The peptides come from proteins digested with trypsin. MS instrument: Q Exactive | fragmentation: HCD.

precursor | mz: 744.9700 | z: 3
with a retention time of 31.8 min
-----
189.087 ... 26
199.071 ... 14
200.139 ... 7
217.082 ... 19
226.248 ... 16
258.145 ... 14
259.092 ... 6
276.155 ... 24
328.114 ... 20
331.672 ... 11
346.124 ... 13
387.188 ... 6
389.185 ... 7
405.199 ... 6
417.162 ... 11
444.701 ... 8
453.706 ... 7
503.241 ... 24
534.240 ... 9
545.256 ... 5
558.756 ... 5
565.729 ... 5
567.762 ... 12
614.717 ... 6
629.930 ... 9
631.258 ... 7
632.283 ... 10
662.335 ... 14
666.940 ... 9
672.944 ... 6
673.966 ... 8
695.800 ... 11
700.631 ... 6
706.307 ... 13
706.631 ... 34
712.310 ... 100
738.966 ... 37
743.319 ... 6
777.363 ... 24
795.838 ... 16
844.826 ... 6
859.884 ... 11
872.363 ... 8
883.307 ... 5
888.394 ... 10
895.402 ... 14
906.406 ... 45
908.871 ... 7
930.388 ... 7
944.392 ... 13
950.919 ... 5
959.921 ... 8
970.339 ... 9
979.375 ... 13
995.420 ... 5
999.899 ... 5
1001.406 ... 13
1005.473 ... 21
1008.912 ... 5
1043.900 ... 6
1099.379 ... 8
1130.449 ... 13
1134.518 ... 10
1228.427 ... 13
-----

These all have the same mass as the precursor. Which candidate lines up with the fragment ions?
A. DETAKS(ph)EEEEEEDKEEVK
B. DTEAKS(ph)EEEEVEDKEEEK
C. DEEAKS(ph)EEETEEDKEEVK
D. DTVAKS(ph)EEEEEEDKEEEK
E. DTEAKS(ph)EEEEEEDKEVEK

B, namely DTEAKS(ph)EEEEVEDKEEEK.

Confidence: 99%
Explained peaks:
a2 189.087
b2-H2O 199.071
internal AK 200.139
b2 217.082
y2-H2O 258.145
internal EE 259.092
y2 276.155
b3-H2O 328.114
y5^2 331.672
b3 346.124
y3-H2O 387.188
y6^2 389.185
y3 405.199
b4 417.162
y7-H2O^2 444.701
y7^2 453.706
y8^2 503.241
y4 534.240
b5 545.256
y9-H2O^2 558.756
b10-H3PO4^2 565.729
y9^2 567.762
b10^2 614.717
y15^3 629.930
y10^2 632.283
y5 662.335
y16^3 672.944
y17^3 706.631
precursor-H3PO4^3 712.310
precursor-H2O^3 738.966
b7-H3PO4 743.319
y6 777.363
y13-H3PO4^2 795.838
y13^2 844.826
y14-H3PO4^2 859.884
b8-H3PO4 872.363
y7-H2O 888.394
y15-H3PO4^2 895.402
y7 906.406
y14^2 908.871
b16-H3PO4^2 930.388
y15^2 944.392
y16-H3PO4^2 959.921
b8 970.339
b16^2 979.375
y16-H2O^2 999.899
b9-H3PO4 1001.406
y8 1005.473
y16^2 1008.912
b17^2 1043.900
b9 1099.379
b10-H3PO4 1130.449
y9 1134.518
b10 1228.427